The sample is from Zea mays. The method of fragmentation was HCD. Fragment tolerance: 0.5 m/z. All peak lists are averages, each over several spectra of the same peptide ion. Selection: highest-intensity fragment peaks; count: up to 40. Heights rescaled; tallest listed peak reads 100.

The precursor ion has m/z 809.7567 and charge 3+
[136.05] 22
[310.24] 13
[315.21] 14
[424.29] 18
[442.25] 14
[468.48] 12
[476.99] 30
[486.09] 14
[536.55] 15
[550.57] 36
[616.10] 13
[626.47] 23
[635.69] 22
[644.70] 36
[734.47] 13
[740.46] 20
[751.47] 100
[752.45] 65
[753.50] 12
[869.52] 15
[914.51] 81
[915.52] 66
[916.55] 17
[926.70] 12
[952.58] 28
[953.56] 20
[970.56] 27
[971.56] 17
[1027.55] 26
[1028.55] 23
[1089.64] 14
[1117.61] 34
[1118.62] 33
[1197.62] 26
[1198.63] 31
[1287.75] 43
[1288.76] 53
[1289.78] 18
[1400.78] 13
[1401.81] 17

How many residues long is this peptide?
21 residues.

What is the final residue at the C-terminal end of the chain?
K = lysine.

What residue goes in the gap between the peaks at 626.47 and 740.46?
Gap: 113.99 | Match: asparagine (N) | Residue mass: 114.04

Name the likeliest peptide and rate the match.
RSAPTLNETFLGLLYPTENYK
Assignment confidence: 0.99

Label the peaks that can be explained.
* 136.05 = Imm-Y
* 310.24 = y2
* 315.21 = b3
* 424.29 = y3
* 476.99 = b9-18^2+
* 486.09 = b9^2+
* 550.57 = b10-18^2+
* 616.10 = b11^2+
* 626.47 = b6
* 644.70 = b12^2+
* 734.47 = y6-17
* 740.46 = b7
* 751.47 = y6
* 869.52 = b8
* 914.51 = y7
* 952.58 = b9-18
* 970.56 = b9
* 971.56 = b9 isotope
* 1027.55 = y8
* 1089.64 = a10
* 1117.61 = b10
* 1197.62 = y10
* 1287.75 = b12
* 1400.78 = b13

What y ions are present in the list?
y2, y3, y6, y7, y8 and y10.

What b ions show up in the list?
b3, b6, b7, b8, b9, b10, b11, b12 and b13.